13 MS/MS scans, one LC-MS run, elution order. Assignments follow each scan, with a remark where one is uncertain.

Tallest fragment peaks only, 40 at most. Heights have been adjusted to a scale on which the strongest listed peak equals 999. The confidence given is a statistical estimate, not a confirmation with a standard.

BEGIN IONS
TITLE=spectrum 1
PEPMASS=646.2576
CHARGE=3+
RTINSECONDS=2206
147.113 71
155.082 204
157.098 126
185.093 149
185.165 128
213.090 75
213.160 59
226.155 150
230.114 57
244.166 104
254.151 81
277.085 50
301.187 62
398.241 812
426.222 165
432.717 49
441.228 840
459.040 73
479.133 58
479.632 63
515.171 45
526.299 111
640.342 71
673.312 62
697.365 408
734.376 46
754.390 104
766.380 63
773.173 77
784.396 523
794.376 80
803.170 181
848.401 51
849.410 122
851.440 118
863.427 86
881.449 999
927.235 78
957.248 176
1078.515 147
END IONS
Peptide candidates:
1. M(ox)EEESGAPGVPSGNGAPGPK, carrying an iron(III) ion in place of three protons (+52.911 Da) at an undetermined site	90%
Fragment matches:
147.113  y1+
155.082  int. PG
157.098  int. GV
185.093  int. PS
226.155  y2-H2O+
244.166  y2+
254.151  int. PGV
277.085  b2+
301.187  y3+
398.241  y4+
432.717  y10-NH3++
441.228  y10++
459.040  b3+
526.299  y6+
640.342  y7+
697.365  y8+
766.380  y9-H2O+
784.396  y9+
803.170  b7+
881.449  y10+
957.248  b9+

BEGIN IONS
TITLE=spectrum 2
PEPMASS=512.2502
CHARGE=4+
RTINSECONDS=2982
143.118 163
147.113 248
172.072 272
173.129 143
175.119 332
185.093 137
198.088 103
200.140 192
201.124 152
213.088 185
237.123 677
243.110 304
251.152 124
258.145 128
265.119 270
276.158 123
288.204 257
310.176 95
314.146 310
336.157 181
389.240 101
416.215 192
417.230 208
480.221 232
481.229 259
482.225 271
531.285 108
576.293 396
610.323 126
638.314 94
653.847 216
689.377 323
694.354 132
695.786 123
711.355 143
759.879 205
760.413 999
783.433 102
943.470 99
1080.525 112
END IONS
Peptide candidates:
1. (cam)-GGAAVDPDSGLEHSAHVLEK	40%
2. another sequence or form	60%
Fragment matches:
147.113  y1+
172.072  b2+
243.110  b3+
258.145  y2-H2O+
276.158  y2+
314.146  b4+
389.240  y3+
610.323  y11++
653.847  y12++
711.355  y13++
759.879  y14++
783.433  y7+

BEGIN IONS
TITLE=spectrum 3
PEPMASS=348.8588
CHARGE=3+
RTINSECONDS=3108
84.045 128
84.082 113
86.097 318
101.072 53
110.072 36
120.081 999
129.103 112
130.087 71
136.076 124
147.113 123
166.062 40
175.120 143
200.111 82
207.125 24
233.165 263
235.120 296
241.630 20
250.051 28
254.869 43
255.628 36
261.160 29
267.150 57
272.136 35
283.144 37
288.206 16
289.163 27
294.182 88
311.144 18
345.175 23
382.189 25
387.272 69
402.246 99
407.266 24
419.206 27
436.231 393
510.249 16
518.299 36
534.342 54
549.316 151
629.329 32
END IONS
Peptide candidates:
1. PHFQQLFK	99%
Calculated mass: 1043.5553 Da
Intensity explained: 65%
Fragment matches:
84.045  immonium Q-NH3
84.082  immonium K-NH3
86.097  immonium L/I
101.072  immonium Q
110.072  immonium H
120.081  immonium F
129.103  y1-H2O+
130.087  y1-NH3+
147.113  y1+
207.125  a2+
233.165  int. LF-CO
235.120  b2+
255.628  b4++
261.160  int. LF
294.182  y2+
311.144  b5-NH3++
382.189  b3+
407.266  y3+
510.249  b4+
518.299  y4-NH3+

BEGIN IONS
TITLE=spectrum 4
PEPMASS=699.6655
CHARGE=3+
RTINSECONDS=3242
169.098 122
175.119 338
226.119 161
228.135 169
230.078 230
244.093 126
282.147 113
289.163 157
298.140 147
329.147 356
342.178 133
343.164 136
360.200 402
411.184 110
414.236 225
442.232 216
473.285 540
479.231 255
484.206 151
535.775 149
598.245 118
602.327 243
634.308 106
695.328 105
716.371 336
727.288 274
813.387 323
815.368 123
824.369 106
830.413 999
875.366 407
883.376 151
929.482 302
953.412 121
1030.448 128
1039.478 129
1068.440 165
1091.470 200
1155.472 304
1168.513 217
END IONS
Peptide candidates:
1. INN(deam)VPAEGENEVNNELANR	85%
2. IN(deam)NVPAEGENEVNNELANR	5%
These differ only in where the modification sits.
Calculated mass: 2095.9770 Da
Intensity explained: 66%
Fragment matches (top candidate):
169.098  int. PA
175.119  y1+
228.135  b2+
230.078  int. NN(deam)
244.093  int. EN
289.163  y2+
298.140  int. PAE
329.147  int. NN(deam)V
343.164  b3+
360.200  y3+
414.236  a4+
442.232  b4+
473.285  y4+
484.206  int. PAEGE
598.245  int. PAEGEN
602.327  y5+
716.371  y6+
813.387  y7-NH3+
830.413  y7+
929.482  y8+
1039.478  b10+
1168.513  b11+

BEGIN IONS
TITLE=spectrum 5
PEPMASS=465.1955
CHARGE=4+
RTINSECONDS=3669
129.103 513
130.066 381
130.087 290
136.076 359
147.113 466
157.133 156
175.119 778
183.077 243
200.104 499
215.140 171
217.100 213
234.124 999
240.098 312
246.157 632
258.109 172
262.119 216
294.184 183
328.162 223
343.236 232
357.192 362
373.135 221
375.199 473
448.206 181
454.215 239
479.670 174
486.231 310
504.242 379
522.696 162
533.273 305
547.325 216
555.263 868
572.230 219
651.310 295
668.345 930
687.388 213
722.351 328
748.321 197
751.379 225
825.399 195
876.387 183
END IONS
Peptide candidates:
1. AQQEDALAQQAFEEAR with an iron(III) ion in place of three protons (+52.911 Da) (unlocalised)	90%
Fragment matches:
175.119  y1+
183.077  b2-NH3+
200.104  b2+
246.157  y2+
328.162  b3+
357.192  y3-H2O+
375.199  y3+
486.231  y4-H2O+
504.242  y4+
651.310  y5+
722.351  y6+

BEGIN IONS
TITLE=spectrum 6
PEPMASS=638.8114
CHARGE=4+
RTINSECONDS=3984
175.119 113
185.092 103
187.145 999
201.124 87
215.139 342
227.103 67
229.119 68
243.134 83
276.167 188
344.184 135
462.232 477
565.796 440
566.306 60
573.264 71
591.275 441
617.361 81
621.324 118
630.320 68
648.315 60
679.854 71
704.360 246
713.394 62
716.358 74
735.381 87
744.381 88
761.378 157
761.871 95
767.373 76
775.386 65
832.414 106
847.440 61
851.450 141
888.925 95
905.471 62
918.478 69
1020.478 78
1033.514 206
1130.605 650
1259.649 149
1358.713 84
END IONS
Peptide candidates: none found

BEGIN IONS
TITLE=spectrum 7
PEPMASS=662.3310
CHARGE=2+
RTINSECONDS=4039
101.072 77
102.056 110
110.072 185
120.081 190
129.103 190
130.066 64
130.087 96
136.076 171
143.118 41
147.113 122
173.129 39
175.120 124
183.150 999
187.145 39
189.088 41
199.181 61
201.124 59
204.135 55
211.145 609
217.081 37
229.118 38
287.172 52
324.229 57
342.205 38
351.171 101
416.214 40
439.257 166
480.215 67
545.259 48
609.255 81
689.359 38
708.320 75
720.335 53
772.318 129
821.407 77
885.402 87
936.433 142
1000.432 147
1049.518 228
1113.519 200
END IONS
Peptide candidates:
1. PIIDLYEEM(ox)GK	99%
Calculated mass: 1322.6428 Da
Intensity explained: 81%
Fragment matches:
102.056  immonium E
129.103  y1-H2O+
130.087  y1-NH3+
136.076  immonium Y
147.113  y1+
183.150  a2+
201.124  int. ID-CO
204.135  y2+
211.145  b2+
229.118  int. ID
287.172  y3-CH4SO+
324.229  b3+
342.205  int. IID
351.171  y3+
416.214  y4-CH4SO+
439.257  b4+
480.215  y4+
545.259  y5-CH4SO+
609.255  y5+
708.320  y6-CH4SO+
772.318  y6+
821.407  y7-CH4SO+
885.402  y7+
936.433  y8-CH4SO+
1000.432  y8+
1049.518  y9-CH4SO+
1113.519  y9+

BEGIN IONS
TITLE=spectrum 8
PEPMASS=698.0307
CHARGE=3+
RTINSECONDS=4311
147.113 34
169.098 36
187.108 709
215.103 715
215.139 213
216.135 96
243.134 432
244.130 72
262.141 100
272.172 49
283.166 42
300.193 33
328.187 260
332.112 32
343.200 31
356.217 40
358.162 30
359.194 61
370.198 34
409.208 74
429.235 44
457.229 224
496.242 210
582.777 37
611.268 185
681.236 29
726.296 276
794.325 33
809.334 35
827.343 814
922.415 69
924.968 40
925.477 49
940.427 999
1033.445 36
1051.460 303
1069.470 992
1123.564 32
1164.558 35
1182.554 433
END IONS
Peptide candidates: no confident match

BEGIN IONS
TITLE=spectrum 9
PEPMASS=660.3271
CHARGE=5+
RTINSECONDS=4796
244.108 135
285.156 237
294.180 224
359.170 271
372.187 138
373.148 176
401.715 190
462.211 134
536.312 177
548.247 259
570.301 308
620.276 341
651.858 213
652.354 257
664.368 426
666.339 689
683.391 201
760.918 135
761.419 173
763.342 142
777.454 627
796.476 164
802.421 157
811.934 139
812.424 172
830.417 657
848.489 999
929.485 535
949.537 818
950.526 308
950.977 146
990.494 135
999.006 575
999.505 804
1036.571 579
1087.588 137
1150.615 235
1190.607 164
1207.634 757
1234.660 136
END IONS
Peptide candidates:
1. VD(-h2o)HQTGPIVWGEPGTNGQHAFYQLIHQGTK	35%
2. another sequence or form	65%
Fragment matches:
359.170  b7++
462.211  b4+
570.301  y5+
620.276  b6+
666.339  y18+++
683.391  y6+
796.476  y7+
802.421  a8+
830.417  b8+
929.485  b9+
990.494  y18-NH3++
999.006  y18++
999.505  y18++ isotope
1087.588  y9+
1234.660  y10+

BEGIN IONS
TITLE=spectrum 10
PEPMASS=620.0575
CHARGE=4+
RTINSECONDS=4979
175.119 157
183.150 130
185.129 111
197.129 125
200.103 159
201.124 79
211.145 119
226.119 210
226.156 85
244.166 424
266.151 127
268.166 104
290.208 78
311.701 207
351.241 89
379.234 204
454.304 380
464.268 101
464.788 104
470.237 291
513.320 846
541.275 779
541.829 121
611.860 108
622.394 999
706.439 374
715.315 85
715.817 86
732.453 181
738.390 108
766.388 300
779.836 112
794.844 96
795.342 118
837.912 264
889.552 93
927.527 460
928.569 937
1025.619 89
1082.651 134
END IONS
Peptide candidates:
1. RSPEAPQPVIAMEEPAVPAPLPK with an iron(III) ion in place of three protons (+52.911 Da) (unlocalised)	40%
2. another sequence or form	60%
Fragment matches:
226.156  y2-H2O+
244.166  y2+
266.151  int. PAP
268.166  int. PAV
311.701  y6++
379.234  int. PAPL
454.304  y4+
470.237  b4+
541.275  b5+
622.394  y6+
738.390  a7+
766.388  b7+
794.844  b14++
795.342  b14++ isotope
889.552  y9+

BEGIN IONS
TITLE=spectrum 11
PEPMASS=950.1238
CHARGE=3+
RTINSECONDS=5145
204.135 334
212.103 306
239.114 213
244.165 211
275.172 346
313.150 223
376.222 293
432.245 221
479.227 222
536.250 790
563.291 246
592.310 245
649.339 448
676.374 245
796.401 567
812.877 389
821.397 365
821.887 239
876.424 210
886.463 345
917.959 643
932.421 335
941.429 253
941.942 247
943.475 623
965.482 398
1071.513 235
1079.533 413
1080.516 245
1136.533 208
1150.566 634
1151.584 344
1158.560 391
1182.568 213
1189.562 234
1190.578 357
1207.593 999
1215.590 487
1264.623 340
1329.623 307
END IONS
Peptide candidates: unknown

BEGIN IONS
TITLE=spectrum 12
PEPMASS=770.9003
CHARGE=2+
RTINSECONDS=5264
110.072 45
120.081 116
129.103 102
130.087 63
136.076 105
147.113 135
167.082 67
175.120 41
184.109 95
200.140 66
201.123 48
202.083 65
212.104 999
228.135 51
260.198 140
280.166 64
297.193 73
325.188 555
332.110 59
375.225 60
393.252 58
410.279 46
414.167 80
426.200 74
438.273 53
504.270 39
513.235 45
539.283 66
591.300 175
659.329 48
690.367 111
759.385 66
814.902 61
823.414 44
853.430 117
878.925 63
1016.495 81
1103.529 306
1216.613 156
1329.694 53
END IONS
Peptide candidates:
1. PNIISYYVSEDLK	99%
Calculated mass: 1539.7821 Da
Intensity explained: 81%
Fragment matches:
129.103  y1-H2O+
130.087  y1-NH3+
136.076  immonium Y
147.113  y1+
184.109  a2+
200.140  int. NI-CO
201.123  int. IS
212.104  b2+
228.135  int. NI
260.198  y2+
297.193  a3+
325.188  b3+
332.110  int. SED
375.225  y3+
410.279  a4+
414.167  int. SYY
438.273  b4+
504.270  y4+
513.235  int. SYYV
591.300  y5+
690.367  y6+
853.430  y7+
1016.495  y8+
1103.529  y9+
1216.613  y10+
1329.694  y11+

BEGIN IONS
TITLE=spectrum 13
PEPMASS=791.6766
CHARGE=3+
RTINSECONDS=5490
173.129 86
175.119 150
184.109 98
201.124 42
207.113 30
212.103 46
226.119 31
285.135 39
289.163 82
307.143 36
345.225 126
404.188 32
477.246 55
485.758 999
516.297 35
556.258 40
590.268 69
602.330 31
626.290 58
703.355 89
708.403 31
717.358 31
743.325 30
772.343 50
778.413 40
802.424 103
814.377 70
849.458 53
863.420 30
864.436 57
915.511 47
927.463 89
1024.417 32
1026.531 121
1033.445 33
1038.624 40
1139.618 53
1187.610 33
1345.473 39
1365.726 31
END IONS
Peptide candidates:
1. NPPGFAFVEFEDPRDAADAVR with an iron(III) ion in place of three protons (+52.911 Da); the site is not settled	40%
2. another sequence or form	60%
Fragment matches:
175.119  y1+
184.109  a2+
212.103  b2+
345.225  y3+
477.246  y9-NH3++
485.758  y9++
602.330  y6+
626.290  int. PRDAAD
717.358  y7+
1024.417  y18-NH3++

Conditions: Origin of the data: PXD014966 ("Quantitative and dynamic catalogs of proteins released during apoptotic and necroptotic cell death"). Origin (species): Homo sapiens. Experimental condition: time: 7 h; method: label-free. Enzymatic digestion was performed using trypsin. The data were collected using HCD fragmentation.